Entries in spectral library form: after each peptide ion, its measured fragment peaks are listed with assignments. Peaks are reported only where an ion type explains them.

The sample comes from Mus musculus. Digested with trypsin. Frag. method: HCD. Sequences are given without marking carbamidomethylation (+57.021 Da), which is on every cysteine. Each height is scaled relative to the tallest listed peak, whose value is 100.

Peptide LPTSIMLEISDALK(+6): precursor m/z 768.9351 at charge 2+
102.055 26 immonium E
104.053 29 immonium M
135.122 46 y1-H2O
136.106 21 y1-NH3
153.133 41 y1
183.149 66 a2
211.144 44 b2
268.128 31 PTS-H2O internal
286.140 30 PTS internal
312.191 25 b3
337.254 27 y3
371.228 24 a4
381.213 61 b4-H2O
399.224 35 b4
539.313 59 y5
652.398 24 y6
781.439 43 y7
894.526 61 y8
1025.562 100 y9
1138.646 25 y10
1225.682 45 y11
1326.727 33 y12
Reliability: near certain

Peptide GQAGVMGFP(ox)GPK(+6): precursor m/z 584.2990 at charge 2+
104.053 3 immonium M
120.081 11 immonium F
129.066 13 AG internal
129.102 16 GV-CO internal
135.122 36 y1-H2O
153.133 3 y1
157.097 7 GV internal
169.061 34 b2-NH3
171.077 3 P(ox)G internal
186.087 65 b2
228.134 8 AGV internal
232.175 8 y2-H2O
250.185 12 y2
257.124 12 b3
297.118 6 b4-NH3
307.207 7 y3
402.243 5 y4-H2O
420.254 100 y4
567.322 6 y5
624.345 32 y6
755.384 48 y7
854.452 7 y8
911.474 28 y9
982.509 28 y10
Reliability: near certain